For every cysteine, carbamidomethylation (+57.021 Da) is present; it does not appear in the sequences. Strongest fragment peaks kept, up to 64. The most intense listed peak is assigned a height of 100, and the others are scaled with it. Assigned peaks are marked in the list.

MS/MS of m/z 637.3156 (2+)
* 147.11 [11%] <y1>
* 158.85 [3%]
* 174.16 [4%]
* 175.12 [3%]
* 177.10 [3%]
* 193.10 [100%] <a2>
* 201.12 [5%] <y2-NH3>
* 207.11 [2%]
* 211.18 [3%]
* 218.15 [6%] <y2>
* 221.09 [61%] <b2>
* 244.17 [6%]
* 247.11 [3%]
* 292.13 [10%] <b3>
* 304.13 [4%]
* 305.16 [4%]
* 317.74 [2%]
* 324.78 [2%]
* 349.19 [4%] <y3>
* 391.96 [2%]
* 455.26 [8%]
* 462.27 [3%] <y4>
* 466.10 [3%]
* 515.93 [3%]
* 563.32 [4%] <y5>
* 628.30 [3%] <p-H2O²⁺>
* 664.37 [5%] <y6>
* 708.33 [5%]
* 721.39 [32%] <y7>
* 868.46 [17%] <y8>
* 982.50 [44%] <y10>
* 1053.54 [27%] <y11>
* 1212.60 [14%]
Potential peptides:
1. GYAGGFGTTLMAK 99%
Calculated monoisotopic mass: 1272.6173 Da
Cleavages seen: 10 of 12
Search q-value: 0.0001
Protein: Probable 3-hydroxyisobutyrate dehydrogenase, mitochondrial (B0250.5, Q9XTI0)
Protein's organism: Caenorhabditis elegans
Order not fixed by the main ion series: G1-Y2

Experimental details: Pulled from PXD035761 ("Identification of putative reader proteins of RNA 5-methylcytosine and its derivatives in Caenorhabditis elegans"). Organism(s): Caenorhabditis elegans. Digested with trypsin. MS instrument: Q Exactive. Where isotope peaks gave a fragment's charge, it was converted to its singly charged m/z.